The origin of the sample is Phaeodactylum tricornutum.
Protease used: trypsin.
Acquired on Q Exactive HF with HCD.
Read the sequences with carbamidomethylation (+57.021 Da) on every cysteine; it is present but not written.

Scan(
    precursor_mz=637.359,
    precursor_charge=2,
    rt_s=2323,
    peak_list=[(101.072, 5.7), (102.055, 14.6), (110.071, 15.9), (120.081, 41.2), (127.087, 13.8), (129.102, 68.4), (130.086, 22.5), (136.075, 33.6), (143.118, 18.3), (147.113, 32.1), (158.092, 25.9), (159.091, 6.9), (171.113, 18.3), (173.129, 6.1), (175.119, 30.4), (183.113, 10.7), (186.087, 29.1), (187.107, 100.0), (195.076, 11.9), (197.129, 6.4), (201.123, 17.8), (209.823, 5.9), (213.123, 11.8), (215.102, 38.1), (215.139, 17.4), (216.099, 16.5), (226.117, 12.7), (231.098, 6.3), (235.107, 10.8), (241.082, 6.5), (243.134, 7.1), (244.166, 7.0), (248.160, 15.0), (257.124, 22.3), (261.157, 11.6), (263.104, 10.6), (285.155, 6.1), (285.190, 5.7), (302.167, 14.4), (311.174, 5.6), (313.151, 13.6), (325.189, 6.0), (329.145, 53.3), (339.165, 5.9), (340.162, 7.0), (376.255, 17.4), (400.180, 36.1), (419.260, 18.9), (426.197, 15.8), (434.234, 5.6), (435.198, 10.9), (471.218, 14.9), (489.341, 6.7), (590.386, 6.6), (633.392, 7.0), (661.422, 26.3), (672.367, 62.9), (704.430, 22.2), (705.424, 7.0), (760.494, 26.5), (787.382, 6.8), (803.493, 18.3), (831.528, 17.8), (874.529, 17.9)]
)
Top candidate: DVNAAVATIK[Carbamyl]TK
Conf.: favoured
Assigned peaks: 147.113: y1, 248.160: y2, 419.260: y3, 633.392: y5, 704.430: y6, 803.493: y7, 874.529: y8, 215.102: b2, 329.145: b3, 400.180: b4, 471.218: b5, 129.102: y1-18, 130.086: y1-17, 187.107: a2, 257.124: int NAA, 285.155: int VNA